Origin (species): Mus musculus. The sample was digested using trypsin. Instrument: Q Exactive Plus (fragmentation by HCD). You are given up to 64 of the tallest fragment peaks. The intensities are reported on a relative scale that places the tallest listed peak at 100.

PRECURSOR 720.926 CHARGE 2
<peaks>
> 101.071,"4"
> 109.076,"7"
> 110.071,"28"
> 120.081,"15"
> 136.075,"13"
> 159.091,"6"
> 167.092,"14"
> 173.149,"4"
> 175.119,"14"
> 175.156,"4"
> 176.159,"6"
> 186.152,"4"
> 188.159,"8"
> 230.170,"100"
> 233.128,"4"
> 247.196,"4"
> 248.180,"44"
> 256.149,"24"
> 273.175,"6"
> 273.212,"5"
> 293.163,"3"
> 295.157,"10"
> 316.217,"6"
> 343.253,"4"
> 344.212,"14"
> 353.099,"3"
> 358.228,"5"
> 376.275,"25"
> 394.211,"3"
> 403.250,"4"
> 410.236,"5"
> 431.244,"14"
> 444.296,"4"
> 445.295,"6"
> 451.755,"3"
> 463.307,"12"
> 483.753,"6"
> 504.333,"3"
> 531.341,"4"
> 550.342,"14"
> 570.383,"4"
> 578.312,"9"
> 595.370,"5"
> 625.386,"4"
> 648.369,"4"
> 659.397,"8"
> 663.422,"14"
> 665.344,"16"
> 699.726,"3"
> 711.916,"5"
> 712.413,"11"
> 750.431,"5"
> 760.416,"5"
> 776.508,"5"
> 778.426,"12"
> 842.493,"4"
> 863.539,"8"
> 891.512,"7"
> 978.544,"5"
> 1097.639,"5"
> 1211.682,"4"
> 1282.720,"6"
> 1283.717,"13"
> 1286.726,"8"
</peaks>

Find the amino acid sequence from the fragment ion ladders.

Neutral precursor mass: 1439.837 Da, from m/z 720.926 at charge 2+.

From a start of water plus a proton (19.018), the y ions read from the C-terminal end:
y1 376.275: +357.257 = K(+229.16)
y2 463.307: +87.032 = S
y3 550.342: +87.035 = S
y4 663.422: +113.080 = L/I
y5 776.508: +113.086 = L/I
y6 863.539: +87.031 = S
y8 1097.639: +234.100 = tentatively A + Y, or F + S, or H + P, order unknown
What is left from the last y ion to MH+: 343.21 = N with the terminal +229.16

b ladder, starting at 1.007 for a proton, read from the N-terminus:
b1 344.212: +343.205 = N with the terminal +229.16
b2 431.244: +87.032 = S
b3 578.312: +147.068 = F
b4 665.344: +87.032 = S
b5 778.426: +113.082 = L/I
b6 891.512: +113.086 = L/I
b7 978.544: +87.032 = S
The gap from the last b ion to the whole peptide (MH+, less water) is 444.29, which corresponds to tentatively K(+229.16) + S, order unknown

Answer: the peptide is [TMT6plex]-NSFSILSSK[TMT6plex], with calculated mass 1439.839 Da. Telling L from I takes more than these masses.

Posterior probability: 99%
Labelled peaks: 230.17 = cleaved tag, 376.28 = y1+, 665.34 = b4+, 120.08 = immonium F, 344.21 = b1+, 663.42 = y4+, 550.34 = y3+, 431.24 = b2+, 778.43 = b5+, 463.31 = y2+, 712.41 = parent-NH3++, 578.31 = b3+, 863.54 = y6+, 891.51 = b6+, 445.30 = y2-H2O+, 316.22 = a1+, 750.43 = a5+, 760.42 = b5-H2O+, 776.51 = y5+, 1097.64 = y8+, 711.92 = parent-H2O++, 978.54 = b7+, 403.25 = a2+